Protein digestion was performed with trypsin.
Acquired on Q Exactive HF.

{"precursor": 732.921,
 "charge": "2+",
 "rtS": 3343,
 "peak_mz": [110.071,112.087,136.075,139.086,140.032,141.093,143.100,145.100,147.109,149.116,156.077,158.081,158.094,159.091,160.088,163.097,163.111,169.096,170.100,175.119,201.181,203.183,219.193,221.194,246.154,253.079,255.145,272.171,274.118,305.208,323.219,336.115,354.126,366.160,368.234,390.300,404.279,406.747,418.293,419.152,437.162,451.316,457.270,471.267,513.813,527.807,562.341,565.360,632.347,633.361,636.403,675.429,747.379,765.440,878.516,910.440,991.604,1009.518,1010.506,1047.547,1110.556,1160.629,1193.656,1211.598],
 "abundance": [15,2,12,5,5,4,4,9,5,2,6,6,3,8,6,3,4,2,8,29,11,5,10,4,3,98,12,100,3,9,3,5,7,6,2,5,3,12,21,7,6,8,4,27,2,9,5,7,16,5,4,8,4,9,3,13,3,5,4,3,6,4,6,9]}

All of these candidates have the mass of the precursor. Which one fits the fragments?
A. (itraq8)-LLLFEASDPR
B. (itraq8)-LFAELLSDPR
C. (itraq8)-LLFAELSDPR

B

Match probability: 99%
Peak identities: 272.171 is y2, 175.119 is y1, 418.293 is b1, 255.145 is y2-17, 765.440 is b4, 305.208 is cleaved tag, 565.360 is b2, 1193.656 is b8, 390.300 is a1, 636.403 is b3, 1047.547 is y9, 991.604 is b6, 878.516 is b5, 158.094 is y1-17, 112.087 is R-17 immonium